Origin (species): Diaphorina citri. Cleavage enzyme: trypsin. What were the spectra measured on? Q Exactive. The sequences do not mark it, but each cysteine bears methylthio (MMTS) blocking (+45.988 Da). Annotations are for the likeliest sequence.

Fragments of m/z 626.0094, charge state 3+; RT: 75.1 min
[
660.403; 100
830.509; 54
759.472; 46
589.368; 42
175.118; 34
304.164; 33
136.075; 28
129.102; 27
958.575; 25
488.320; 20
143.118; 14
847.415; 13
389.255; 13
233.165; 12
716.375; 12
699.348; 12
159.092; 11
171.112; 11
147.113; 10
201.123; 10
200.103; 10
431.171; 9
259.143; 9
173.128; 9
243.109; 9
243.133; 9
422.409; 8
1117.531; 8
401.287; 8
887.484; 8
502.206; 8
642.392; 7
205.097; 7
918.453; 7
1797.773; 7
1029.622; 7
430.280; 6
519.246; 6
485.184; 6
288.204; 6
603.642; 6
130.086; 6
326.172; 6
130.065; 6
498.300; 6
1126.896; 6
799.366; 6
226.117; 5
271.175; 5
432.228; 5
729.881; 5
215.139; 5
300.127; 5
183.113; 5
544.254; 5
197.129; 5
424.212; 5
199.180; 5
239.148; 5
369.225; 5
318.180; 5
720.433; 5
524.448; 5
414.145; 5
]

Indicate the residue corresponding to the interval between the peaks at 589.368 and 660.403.
Spacing 71.035 -> alanine (A), residue mass 71.037.

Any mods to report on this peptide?
No, nothing to report.

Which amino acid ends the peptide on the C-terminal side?
Arginine (R).

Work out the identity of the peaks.
175.118 y1
288.204 y2
401.287 y3
488.320 y4
589.368 y5
660.403 y6
759.472 y7
830.509 y8
958.575 y9
304.164 b3
716.375 b8
847.415 b9
918.453 b10
1117.531 b12
271.175 y2-NH3
642.392 y6-H2O
699.348 b8-NH3
129.102 a2
143.118 IG-CO internal
171.112 IG internal
173.128 SL-CO internal
183.113 SL-H2O internal
200.103 AQ internal
201.123 SL internal
205.097 GF internal
243.109 AGN internal
318.180 GFI internal

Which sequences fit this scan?
VGFIGAGNMAQAVATSLIR
Reliability: 0.99